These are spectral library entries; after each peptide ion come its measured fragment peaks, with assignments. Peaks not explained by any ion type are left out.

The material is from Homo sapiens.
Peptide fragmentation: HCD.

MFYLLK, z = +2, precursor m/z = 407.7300
(120.0822 540) "imm F"
(129.1036 271) "y1-H2O"
(130.0876 201) "y1-NH3"
(136.0771 163) "imm Y"
(147.1142 404) "y1"
(242.1884 110) "y2-H2O"
(251.1236 999) "a2"
(260.1992 750) "y2"
(279.1190 156) "b2"
(373.2847 298) "y3"
(424.2266 368) "internal FYL"
(536.3492 719) "y4"
(683.4193 961) "y5"
Match confidence: 0.90
Not ruled out: MFYILK (prob. 0.10)

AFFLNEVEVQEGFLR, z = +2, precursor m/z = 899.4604
(120.0806 477) "imm F"
(175.1185 110) "y1"
(191.1171 232) "a2"
(219.1122 496) "b2"
(244.0927 93) "internal NE"
(366.1800 600) "b3"
(375.2014 96) "internal FLN"
(492.2914 305) "y4"
(576.2783 160) "b5-NH3"
(621.3347 192) "y5"
(705.3228 97) "b6-NH3"
(722.3481 113) "b6"
(732.3682 85) "y6-NH3"
(749.3913 447) "y6"
(848.4597 509) "y7"
(977.5021 999) "y8"
(1076.5695 900) "y9"
(1187.6005 80) "y10-H2O"
(1205.6132 386) "y10"
(1302.6295 95) "y11-NH3"
(1319.6548 806) "y11"
(1432.7400 226) "y12"
Match confidence: 0.99

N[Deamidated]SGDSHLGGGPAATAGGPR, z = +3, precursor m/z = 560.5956
(110.0715 85) "imm H"
(145.0972 109) "internal AT-CO"
(155.0817 68) "internal GP"
(173.0918 101) "internal AT"
(175.0714 256) "a2"
(175.1190 68) "y1"
(203.0665 166) "b2"
(255.1457 114) "y2-NH3"
(329.1925 145) "y3"
(386.2142 999) "y4"
(399.2183 104) "y9^2"
(442.1820 78) "b10^2"
(457.2513 753) "y5"
(481.7050 82) "b11-H2O^2"
(490.7090 208) "b11^2"
(517.2197 114) "b12-H2O^2"
(526.2265 206) "b12^2"
(554.5922 74) "p-H2O^3"
(558.2991 960) "y6"
(599.1996 98) "b6"
(603.2642 76) "b14-H2O^2"
(611.3257 169) "y7-H2O"
(629.3362 590) "y7"
(682.3697 113) "y8-H2O"
(700.3734 276) "y8"
(712.2831 101) "b7"
(730.3514 63) "y17-H2O^2"
(739.3592 173) "y17^2"
(769.3181 61) "b8"
(826.3280 66) "b9"
(865.3457 120) "b10-H2O"
(883.3526 697) "b10"
(950.4791 75) "y12-H2O"
(968.4932 192) "y12"
(1051.4469 212) "b12"
(1122.4772 89) "b13"
Match confidence: 0.99

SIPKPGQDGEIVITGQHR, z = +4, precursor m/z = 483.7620
(173.1280 999) "a2"
(175.1187 61) "y1"
(201.1229 134) "b2"
(226.1543 196) "internal PK"
(283.1389 49) "internal PGQ"
(299.6557 65) "y5^2"
(312.1795 31) "y2"
(356.1976 59) "y6^2"
(398.1653 82) "internal PGQD"
(440.2352 31) "y3"
(497.2571 257) "y4"
(584.2298 91) "internal PGQDGE"
(598.3039 529) "y5"
(711.3873 411) "y6"
(744.8765 40) "y14-H2O^2"
(753.8839 341) "y14^2"
(1109.6040 49) "y10"
Match confidence: 0.99

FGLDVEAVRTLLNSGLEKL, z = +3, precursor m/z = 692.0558
(120.0821 715) "imm F"
(177.1040 114) "a2"
(205.0991 325) "b2"
(260.1991 62) "y2"
(318.1836 81) "b3"
(433.2126 194) "b4"
(622.3674 77) "y11^2"
(671.9002 91) "y12^2"
(686.3815 44) "p-NH3^3"
(707.4188 292) "y13^2"
(762.9390 53) "y14-H2O^2"
(771.9413 750) "y14^2"
(821.4752 603) "y15^2"
(870.4749 76) "y16-NH3^2"
(878.9899 999) "y16^2"
(926.5219 46) "y17-H2O^2"
(935.5319 329) "y17^2"
(955.5351 56) "y18-NH3^2"
(964.0428 667) "y18^2"
Match confidence: 0.90

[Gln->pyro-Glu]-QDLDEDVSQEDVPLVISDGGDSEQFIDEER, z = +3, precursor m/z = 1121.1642
(175.1186 505) "y1"
(183.1488 488) "internal PL-CO"
(187.1073 121) "internal VS"
(199.0709 119) "a2"
(211.1436 913) "internal PL"
(216.0973 329) "internal SQ"
(217.0814 193) "internal SE"
(227.0657 128) "b2"
(229.1177 265) "internal DL"
(245.0762 999) "internal DE"
(304.1607 506) "y2"
(310.2117 645) "internal VPL"
(312.1544 240) "a3"
(340.1495 473) "b3"
(342.0923 370) "internal DED-H2O"
(345.1392 163) "internal SQE"
(358.1599 130) "internal LDE"
(360.1027 690) "internal DED"
(373.1343 123) "internal QED"
(427.1812 136) "a4"
(433.2031 705) "y3"
(437.1656 118) "b4-H2O"
(455.1762 995) "b4"
(460.1663 256) "internal SQED"
(473.1867 145) "internal DLDE"
(548.2305 547) "y4"
(584.2189 291) "b5"
(661.3140 241) "y5"
(681.2348 202) "b6-H2O"
(699.2452 419) "b6"
(808.3818 317) "y6"
(936.4407 160) "y7"
(1152.5154 318) "y9"
(1381.5845 241) "y12"
(1583.6447 134) "y14"
Match confidence: 0.99